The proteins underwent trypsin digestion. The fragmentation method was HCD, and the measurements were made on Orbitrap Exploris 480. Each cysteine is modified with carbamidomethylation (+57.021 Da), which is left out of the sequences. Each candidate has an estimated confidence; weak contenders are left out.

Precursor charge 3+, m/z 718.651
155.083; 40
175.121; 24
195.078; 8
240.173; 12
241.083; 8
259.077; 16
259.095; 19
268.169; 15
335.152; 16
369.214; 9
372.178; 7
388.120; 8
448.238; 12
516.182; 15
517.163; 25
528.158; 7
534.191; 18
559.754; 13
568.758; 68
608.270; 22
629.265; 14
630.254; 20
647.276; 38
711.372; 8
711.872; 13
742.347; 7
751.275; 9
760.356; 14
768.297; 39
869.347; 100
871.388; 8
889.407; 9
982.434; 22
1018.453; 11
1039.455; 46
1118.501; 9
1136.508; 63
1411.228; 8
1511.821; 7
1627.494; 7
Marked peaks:
175.121  y1 +R
335.152  y2 +C
448.238  y3 +I
608.270  y4 +C
768.297  y5 +C
869.347  y6 +T
982.434  y7 +L
1039.455  y8 +G
1136.508  y9 +P
568.758  y9++
534.191  b4
647.276  b5 +L
760.356  b6 +I
889.407  b7 +E
1018.453  b8 +E
751.275  y5-NH3
1118.501  y9-H2O
559.754  y9-H2O++
259.077  b2-NH3
388.120  b3-NH3
516.182  b4-H2O
517.163  b4-NH3
629.265  b5-H2O
630.254  b5-NH3
742.347  b6-H2O
871.388  b7-H2O
155.083  internal-PG
241.083  internal-EE-H2O
259.095  internal-EE
268.169  internal-PGL
369.214  internal-PGLT
372.178  internal-EEL
Matches:
1. QM(ox)EELIEEPGLTCCICR | 99%
Modified residues: oxidation on M2
Formula: C86H144N24O32S4
Share of listed intensity explained: 91%
Bond coverage: 13 of 16
Order taken from the database: Q1-E4